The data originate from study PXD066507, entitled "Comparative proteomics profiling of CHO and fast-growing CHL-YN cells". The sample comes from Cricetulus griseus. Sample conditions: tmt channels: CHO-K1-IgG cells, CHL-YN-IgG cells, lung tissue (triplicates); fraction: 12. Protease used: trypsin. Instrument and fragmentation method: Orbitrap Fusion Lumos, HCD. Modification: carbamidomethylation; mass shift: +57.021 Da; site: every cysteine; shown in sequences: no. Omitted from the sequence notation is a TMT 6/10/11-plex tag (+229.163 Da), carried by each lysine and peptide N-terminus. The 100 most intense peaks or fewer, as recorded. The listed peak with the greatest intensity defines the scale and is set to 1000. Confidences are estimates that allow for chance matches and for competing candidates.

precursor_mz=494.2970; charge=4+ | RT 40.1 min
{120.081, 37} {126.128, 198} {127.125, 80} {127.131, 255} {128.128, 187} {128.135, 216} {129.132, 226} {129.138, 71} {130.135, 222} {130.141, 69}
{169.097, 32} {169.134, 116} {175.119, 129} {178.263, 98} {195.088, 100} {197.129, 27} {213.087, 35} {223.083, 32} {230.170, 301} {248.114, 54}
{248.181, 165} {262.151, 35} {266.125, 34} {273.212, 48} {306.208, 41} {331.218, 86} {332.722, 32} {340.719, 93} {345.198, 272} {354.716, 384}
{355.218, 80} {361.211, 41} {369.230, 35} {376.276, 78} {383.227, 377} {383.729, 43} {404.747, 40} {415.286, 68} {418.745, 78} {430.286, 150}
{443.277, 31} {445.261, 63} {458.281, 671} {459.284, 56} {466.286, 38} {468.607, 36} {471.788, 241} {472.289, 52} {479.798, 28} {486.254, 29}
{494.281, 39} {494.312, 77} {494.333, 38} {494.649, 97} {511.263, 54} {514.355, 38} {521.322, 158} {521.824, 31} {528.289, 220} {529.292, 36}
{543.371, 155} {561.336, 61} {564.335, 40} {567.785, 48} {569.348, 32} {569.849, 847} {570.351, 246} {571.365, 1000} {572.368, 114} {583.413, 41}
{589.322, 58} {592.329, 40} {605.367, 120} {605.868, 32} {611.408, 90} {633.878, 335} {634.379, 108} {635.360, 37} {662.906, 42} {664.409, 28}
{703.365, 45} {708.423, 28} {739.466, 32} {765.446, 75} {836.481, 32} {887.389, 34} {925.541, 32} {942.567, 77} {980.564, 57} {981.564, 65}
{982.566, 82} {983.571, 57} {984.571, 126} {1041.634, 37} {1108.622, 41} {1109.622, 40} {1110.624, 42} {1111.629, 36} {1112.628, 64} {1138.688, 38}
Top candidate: DLIHGAPVGKPAANR 99%
Share of listed intensity explained: 78% | Bonds covered: 11 of 14 | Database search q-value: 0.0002 | Precursor neutral mass: 1973.159 Da
Annotated peaks: 126.128 tag reporter, 127.125 tag reporter, 127.131 tag reporter, 128.128 tag reporter, 128.135 tag reporter, 129.132 tag reporter, 129.138 tag reporter, 130.135 tag reporter, 130.141 tag reporter, 169.097 int. AP, 169.134 int. PV-CO, 175.119 y1, 195.088 int. HG, 197.129 int. PV, 230.170 tag ion, 266.125 int. HGA, 345.198 b1, 354.716 b4^2, 355.218 b4^2 M+1, 383.227 b5^2, 383.729 b5^2 M+1, 415.286 int. GK, 418.745 b6^2, 430.286 a2, 443.277 y6^2, 458.281 b2, 459.284 b2 M+1, 468.607 y12^3, 471.788 y7^2, 472.289 y7^2 M+1, 511.263 y5-NH3, 514.355 int. VGK, 521.322 y8^2, 521.824 y8^2 M+1, 528.289 y5, 529.292 y5 M+1, 543.371 a3, 561.336 y9-NH3^2, 569.849 y9^2, 570.351 y9^2 M+1, 571.365 b3, 572.368 b3 M+1, 605.367 y10^2, 605.868 y10^2 M+1, 611.408 int. PVGK, 633.878 y11^2, 634.379 y11^2 M+1, 708.423 b4, 765.446 b5, 836.481 b6, 925.541 y7-NH3, 942.567 y7, 1041.634 y8, 1138.688 y9